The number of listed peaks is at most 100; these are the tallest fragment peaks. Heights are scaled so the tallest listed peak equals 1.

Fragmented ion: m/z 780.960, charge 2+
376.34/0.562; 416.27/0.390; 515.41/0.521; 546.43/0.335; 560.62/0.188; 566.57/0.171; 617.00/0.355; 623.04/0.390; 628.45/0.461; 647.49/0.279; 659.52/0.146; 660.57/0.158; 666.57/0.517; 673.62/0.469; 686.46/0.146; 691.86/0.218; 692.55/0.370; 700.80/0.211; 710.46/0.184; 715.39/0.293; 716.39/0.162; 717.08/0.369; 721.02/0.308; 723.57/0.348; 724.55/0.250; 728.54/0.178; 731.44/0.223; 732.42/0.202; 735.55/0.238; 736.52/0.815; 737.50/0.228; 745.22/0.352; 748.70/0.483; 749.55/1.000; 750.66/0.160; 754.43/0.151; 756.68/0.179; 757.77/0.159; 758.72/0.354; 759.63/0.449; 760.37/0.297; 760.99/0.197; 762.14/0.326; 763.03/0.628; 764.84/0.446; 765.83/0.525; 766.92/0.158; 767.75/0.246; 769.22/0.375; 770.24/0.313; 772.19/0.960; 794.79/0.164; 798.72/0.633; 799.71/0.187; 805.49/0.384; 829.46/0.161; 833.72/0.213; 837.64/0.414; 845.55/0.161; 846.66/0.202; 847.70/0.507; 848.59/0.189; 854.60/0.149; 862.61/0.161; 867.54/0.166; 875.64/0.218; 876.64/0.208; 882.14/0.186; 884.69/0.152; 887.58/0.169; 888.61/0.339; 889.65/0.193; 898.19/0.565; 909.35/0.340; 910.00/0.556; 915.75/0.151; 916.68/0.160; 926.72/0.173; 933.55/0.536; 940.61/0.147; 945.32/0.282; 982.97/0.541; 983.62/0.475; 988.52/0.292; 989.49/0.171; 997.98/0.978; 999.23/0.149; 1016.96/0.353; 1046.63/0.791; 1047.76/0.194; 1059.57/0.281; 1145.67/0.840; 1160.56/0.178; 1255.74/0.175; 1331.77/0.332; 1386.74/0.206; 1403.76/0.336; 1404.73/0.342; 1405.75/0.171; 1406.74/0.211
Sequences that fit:
  (tmt)-WVLSC(cam)LATLLR - almost certain, 99%
Chemical formula: C69[13C]4H122N17[15N]O17S; Protein: RRP12-like protein (RRP12, Q5JTH9); Protein's organism: Homo sapiens; Observed mass: 1559.905 Da; Order not shown by the fragments: none
Peak labels: y6 686.46, y7 846.66, y8 933.55, y9 1046.63, y10 1145.67, b1 416.27, b2 515.41, b3 628.45, b4 715.39, b6 988.52, b7 1059.57, b8 1160.56, b10 1386.74, y7-NH3 829.46, b9-H2O 1255.74, p-H2O²⁺ 772.19, b4 iso1 716.39, b6 iso1 989.49, y9 iso1 1047.76

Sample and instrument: Taxonomy: Homo sapiens. The peptides result from digestion with trypsin. How were the spectra acquired? On Orbitrap Fusion Lumos, using CID. Fragment m/z values are accurate only to about 0.5.